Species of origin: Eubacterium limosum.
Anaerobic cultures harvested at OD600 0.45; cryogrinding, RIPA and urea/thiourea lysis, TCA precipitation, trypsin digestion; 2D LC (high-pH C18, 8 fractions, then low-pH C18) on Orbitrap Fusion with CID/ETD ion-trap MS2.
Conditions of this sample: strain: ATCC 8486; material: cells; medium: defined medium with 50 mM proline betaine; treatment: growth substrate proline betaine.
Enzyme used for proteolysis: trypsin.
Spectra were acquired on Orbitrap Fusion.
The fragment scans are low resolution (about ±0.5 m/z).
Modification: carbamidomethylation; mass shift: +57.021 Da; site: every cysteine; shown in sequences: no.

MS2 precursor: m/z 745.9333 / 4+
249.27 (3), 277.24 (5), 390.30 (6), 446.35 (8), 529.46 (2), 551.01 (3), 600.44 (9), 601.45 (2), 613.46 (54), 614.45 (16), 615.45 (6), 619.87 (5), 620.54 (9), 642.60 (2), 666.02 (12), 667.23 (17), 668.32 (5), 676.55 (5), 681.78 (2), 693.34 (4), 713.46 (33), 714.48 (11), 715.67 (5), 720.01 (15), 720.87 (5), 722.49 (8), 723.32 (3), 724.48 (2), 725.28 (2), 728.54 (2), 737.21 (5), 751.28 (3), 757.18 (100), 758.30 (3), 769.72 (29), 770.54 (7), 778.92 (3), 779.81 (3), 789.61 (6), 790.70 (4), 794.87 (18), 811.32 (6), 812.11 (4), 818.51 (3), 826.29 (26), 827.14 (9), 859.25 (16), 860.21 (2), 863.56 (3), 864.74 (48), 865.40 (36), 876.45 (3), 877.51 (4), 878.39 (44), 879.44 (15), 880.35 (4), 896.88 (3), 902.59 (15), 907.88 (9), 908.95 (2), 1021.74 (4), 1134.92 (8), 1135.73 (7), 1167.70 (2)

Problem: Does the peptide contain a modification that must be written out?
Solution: No modification to report.

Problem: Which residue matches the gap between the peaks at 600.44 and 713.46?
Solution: The residue mass of leucine or isoleucine (L/I) is 113.08, which matches the gap of 113.02.

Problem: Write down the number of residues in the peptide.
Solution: A total of 25 residues.

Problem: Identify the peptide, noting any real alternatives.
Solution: IYIPILPENNYIVSLEEKPLLLQIR [99%]

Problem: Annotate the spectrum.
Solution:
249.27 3 ?
277.24 5 b2
390.30 6 b3
446.35 8 ?
529.46 2 y4
551.01 3 ?
600.44 9 b5
601.45 2 b5 isotope
613.46 54 ?
614.45 16 ?
615.45 6 ?
619.87 5 ?
620.54 9 ?
642.60 2 y5
666.02 12 b11^2+
667.23 17 ?
668.32 5 ?
676.55 5 ?
681.78 2 ?
693.34 4 ?
713.46 33 b6
714.48 11 b6 isotope
715.67 5 ?
720.01 15 y12^2+
720.87 5 ?
722.49 8 b12^2+
723.32 3 ?
724.48 2 ?
725.28 2 ?
728.54 2 ?
737.21 5 ?
751.28 3 ?
757.18 100 y19^3+
758.30 3 ?
769.72 29 y13^2+
770.54 7 ?
778.92 3 ?
779.81 3 ?
789.61 6 ?
790.70 4 ?
794.87 18 y20^3+
811.32 6 ?
812.11 4 ?
818.51 3 ?
826.29 26 y14^2+
827.14 9 ?
859.25 16 ?
860.21 2 ?
863.56 3 ?
864.74 48 y22^3+
865.40 36 ?
876.45 3 ?
877.51 4 ?
878.39 44 ?
879.44 15 ?
880.35 4 ?
896.88 3 ?
902.59 15 y23^3+
907.88 9 y15^2+
908.95 2 ?
1021.74 4 y17^2+
1134.92 8 y19^2+
1135.73 7 ?
1167.70 2 b10